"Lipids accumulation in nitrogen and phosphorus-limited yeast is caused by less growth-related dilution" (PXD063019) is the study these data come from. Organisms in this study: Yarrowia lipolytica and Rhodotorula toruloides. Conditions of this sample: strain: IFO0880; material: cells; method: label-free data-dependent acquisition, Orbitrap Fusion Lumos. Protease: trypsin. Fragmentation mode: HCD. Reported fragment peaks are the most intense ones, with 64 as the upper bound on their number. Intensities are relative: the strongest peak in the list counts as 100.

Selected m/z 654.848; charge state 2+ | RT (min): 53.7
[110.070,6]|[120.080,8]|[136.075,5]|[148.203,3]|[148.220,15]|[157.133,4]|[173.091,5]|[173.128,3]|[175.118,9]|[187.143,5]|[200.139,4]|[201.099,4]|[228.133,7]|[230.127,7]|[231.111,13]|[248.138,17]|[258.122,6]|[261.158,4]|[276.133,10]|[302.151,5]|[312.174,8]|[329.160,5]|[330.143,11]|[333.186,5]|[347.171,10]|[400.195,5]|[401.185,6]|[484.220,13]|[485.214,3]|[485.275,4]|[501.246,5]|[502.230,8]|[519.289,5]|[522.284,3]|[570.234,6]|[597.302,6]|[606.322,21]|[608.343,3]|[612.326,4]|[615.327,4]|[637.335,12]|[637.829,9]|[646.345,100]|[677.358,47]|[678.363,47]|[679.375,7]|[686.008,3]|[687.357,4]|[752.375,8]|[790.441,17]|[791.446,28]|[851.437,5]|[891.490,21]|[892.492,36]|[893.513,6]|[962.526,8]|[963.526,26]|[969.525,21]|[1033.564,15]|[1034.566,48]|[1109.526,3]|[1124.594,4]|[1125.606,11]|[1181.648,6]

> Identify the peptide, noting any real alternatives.
QFAATIASSVSAR - near certain

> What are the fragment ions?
{"677.358": "y7", "891.490": "y9", "606.322": "y6", "790.441": "y8", "248.138": "a2", "1033.564": "y11", "330.143": "b3-NH3", "276.133": "b2", "347.171": "b3", "175.118": "y1", "962.526": "y10", "120.080": "immonium F", "502.230": "b5-NH3", "258.122": "b2-H2O", "401.185": "b4-NH3", "519.289": "y5", "501.246": "b5-H2O", "333.186": "y3", "329.160": "b3-H2O", "400.195": "b4-H2O", "173.091": "int AT"}

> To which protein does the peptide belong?
60S ribosomal protein l32 (Rt10032_c19g6132, A0A511KQC5, Rhodotorula toruloides), residues 90 to 102; it is shared, with other genes numbering 1.

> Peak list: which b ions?
b2 and b3.